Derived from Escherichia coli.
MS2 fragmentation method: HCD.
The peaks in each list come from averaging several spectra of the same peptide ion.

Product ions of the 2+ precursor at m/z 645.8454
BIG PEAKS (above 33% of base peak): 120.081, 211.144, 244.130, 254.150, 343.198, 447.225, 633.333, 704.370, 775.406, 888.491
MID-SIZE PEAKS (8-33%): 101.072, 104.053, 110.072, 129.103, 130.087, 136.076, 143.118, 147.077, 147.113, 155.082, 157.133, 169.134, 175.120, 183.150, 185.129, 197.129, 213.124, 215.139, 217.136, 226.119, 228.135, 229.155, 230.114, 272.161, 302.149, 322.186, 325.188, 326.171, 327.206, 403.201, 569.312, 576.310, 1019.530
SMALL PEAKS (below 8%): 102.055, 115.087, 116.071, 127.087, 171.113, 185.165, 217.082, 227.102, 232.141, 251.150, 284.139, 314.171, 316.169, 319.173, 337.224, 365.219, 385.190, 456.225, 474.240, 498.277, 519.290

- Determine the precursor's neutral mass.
  Result 1289.676 Da; calc: (m/z − 1.00728) × 2.

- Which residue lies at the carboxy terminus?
  Arginine, written R.

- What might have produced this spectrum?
  1) GTLMLAAGGSLSGR (prob. 0.99)

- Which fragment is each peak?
  m/z 104.053: immonium M
m/z 157.133: LA-CO internal
m/z 175.120: y1
m/z 185.129: LA internal
m/z 197.129: TL-H2O internal
m/z 215.139: TL internal
m/z 232.141: y2
m/z 254.150: b3-H2O
m/z 272.161: b3
m/z 302.149: y3-NH3
m/z 316.169: MLA internal
m/z 319.173: y3
m/z 385.190: b4-H2O
m/z 403.201: b4
m/z 498.277: b5-H2O
m/z 519.290: y5
m/z 569.312: b6-H2O
m/z 576.310: y6
m/z 633.333: y7
m/z 704.370: y8
m/z 775.406: y9
m/z 888.491: y10
m/z 1019.530: y11

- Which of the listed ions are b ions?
  b3 and b4.

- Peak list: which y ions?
  y1, y2, y3, y5, y6, y7, y8, y9, y10 and y11.

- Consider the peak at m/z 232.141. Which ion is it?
  The ion observed at m/z 232.141 is y2. It represents the last 2 residues (GR), charge 1+.